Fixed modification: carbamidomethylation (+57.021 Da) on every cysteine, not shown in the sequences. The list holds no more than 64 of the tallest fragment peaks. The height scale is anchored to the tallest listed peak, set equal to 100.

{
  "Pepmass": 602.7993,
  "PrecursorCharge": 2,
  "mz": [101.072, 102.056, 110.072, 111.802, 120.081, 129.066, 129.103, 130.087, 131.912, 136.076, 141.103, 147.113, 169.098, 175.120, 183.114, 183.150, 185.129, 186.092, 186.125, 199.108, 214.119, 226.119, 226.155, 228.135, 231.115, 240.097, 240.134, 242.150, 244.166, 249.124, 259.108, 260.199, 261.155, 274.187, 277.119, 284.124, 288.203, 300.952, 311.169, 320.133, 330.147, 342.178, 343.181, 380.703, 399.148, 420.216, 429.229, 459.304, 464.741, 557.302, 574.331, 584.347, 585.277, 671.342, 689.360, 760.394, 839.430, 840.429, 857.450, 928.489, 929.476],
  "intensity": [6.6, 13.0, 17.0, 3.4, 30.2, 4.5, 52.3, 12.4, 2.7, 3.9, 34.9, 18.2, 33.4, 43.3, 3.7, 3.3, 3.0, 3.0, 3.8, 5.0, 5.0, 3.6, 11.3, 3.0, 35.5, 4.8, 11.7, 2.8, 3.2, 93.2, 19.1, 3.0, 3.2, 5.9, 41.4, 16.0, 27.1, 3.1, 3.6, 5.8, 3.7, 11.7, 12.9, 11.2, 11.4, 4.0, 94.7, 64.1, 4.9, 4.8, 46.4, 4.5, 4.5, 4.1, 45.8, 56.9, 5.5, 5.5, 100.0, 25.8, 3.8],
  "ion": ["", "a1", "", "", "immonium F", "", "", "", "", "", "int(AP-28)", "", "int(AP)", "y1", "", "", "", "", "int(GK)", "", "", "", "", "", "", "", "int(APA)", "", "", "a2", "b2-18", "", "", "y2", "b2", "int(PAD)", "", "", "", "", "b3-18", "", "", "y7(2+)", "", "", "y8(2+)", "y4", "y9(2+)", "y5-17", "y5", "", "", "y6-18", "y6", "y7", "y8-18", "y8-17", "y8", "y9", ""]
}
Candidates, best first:
1. EFAPADDGKVR, almost certain, 99%
Modifications: none | Formula: C52H81N15O18 | Monoisotopic mass: 1203.5884 Da | Mass error: -3.6 ppm | Explained intensity: 73% | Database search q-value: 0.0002 | Source protein: Translation initiation factor 4B (NCU00457, Q7RXY7) | Position in protein: 202-212 | Measured neutral mass: 1203.584 Da | Order not fixed by the main ion series: E1-F2, G8-K9

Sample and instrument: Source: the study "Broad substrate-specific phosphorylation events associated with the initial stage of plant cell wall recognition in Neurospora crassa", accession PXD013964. The sample derives from Neurospora crassa. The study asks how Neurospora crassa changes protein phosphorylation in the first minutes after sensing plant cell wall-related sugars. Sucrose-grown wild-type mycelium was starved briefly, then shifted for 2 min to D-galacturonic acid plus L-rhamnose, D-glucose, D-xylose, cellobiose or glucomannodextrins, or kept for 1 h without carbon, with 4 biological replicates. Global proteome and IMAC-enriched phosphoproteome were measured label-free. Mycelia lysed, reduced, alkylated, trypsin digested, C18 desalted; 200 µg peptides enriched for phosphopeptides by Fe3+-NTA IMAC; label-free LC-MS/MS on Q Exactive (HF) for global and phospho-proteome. Experimental condition: strain: FGSC 2489; genotype: wild type; medium: Vogel's salts, pre-grown on 2% sucrose; treatment: D-xylose; dose: 2 mM; time: 2 minute. Digestion enzyme: trypsin.